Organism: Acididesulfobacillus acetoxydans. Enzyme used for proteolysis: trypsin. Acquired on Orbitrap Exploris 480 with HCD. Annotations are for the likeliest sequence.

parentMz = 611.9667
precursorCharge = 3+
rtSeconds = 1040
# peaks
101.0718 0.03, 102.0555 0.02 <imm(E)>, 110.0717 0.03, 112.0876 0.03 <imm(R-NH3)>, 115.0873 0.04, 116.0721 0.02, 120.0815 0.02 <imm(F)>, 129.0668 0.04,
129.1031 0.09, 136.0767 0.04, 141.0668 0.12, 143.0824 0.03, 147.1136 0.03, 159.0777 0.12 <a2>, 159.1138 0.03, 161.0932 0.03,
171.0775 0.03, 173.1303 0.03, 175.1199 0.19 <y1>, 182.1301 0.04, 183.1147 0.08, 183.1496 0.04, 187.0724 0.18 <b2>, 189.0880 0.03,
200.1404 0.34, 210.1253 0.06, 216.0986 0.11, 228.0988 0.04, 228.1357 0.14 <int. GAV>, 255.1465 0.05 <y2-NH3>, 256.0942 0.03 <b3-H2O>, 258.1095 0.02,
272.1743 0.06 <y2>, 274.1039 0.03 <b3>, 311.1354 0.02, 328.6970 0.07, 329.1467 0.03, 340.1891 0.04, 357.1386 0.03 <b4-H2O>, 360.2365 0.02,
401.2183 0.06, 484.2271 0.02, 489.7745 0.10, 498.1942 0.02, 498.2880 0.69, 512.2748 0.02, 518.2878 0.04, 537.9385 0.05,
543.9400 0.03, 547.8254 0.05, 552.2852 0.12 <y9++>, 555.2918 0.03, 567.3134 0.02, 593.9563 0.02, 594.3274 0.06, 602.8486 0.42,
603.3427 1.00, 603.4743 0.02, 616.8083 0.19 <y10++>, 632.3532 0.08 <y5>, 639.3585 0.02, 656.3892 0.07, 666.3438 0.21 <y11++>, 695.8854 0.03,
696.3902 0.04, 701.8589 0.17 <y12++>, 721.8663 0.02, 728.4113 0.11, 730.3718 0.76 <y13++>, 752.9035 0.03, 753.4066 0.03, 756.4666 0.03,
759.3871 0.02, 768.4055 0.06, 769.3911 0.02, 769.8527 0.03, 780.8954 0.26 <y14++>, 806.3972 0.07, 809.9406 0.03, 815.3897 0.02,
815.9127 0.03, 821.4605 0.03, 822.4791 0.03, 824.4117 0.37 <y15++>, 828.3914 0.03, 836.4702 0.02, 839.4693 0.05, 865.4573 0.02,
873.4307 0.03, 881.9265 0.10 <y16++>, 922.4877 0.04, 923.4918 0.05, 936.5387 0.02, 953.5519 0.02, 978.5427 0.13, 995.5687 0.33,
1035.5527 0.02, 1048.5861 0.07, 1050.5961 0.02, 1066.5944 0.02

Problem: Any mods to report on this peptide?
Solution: No.

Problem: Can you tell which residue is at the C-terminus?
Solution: Arginine (R)

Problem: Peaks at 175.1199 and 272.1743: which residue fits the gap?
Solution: Spacing 97.0544 -> proline (P), residue mass 97.0528.

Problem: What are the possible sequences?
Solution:
  ADSTGAVEAREDNFVPR (firm)